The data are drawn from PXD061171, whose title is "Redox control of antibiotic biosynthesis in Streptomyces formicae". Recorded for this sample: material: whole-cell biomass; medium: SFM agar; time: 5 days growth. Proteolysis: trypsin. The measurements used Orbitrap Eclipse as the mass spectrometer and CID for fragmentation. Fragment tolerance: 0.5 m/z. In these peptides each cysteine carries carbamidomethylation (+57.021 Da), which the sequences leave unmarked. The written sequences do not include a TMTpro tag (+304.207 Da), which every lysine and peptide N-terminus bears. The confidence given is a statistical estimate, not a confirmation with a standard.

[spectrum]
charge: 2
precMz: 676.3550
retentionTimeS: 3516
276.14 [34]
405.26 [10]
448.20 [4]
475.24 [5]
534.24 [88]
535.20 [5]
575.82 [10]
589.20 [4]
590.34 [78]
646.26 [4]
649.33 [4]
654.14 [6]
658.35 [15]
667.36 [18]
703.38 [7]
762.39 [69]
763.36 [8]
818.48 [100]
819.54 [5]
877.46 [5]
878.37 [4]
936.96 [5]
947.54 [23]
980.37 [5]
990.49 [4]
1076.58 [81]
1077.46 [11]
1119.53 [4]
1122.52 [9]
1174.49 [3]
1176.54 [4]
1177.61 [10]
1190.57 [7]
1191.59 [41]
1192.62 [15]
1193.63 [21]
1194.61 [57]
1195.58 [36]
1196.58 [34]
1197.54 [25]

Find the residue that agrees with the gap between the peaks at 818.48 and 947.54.
With a residue mass of 129.04, glutamate (E) matches the gap of 129.06.

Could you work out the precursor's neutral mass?
That works out to 1350.695 Da: (m/z − 1.00728) × 2.

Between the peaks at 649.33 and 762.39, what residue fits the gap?
Peak-to-peak difference 113.06; matches leucine or isoleucine (L/I), residue mass 113.08.

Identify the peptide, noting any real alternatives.
GLDLDEETR [confident, 99%]

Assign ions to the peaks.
{"276.14": "y2", "405.26": "y3", "475.24": "b2", "534.24": "y4", "535.20": "y4 iso1", "590.34": "b3", "649.33": "y5", "667.36": "precursor-H2O^2", "703.38": "b4", "762.39": "y6", "763.36": "y6 iso1", "818.48": "b5", "819.54": "b5 iso1", "877.46": "y7", "878.37": "y7 iso1", "947.54": "b6", "990.49": "y8", "1076.58": "b7", "1077.46": "b7 iso1", "1177.61": "b8"}

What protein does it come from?
Histidine--tRNA ligase (hisS, A0A291Q3K6), residues 187 to 195.